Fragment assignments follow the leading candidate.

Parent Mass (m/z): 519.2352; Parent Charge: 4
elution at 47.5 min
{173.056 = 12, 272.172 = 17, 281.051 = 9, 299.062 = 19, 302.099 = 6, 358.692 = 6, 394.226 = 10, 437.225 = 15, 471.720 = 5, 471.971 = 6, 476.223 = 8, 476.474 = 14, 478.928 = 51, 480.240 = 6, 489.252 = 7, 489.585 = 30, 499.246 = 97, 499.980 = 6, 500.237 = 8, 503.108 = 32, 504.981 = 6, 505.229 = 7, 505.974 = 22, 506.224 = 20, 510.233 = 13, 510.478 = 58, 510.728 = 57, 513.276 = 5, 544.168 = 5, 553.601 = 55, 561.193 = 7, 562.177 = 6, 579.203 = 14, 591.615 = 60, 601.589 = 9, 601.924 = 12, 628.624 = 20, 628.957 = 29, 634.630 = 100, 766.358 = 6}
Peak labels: 272.172 y2+ | 437.225 y12+++ | 480.240 y13+++ | 499.246 y14+++ | 553.601 y15+++ | 591.615 y16+++ | 634.630 y17+++ | 476.223 y17++++ | 504.981 y18++++ | 173.056 b2+ | 302.099 b3+ | 579.203 b5+ | 601.589 b17+++ | 561.193 b5-H2O+ | 562.177 b5-NH3+ | 476.474 y17++++ isotope | 505.229 y18++++ isotope | 601.924 b17+++ isotope
Candidate peptides:
1) GDENYGEGSSREHAALEPR - 0.55
Precursor neutral mass: 2072.912 Da

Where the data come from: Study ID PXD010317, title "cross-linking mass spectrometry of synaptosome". The sample under study is from Mus musculus. Sample conditions: run type: fraction series; strain: C57BL/6; material: hippocampus; extract: synaptosome fraction; treatment: DSSO cross-linking; fraction: SCX fraction 19. The enzyme used for digestion was trypsin. Instrument and fragmentation method: LTQ Orbitrap Elite, CID.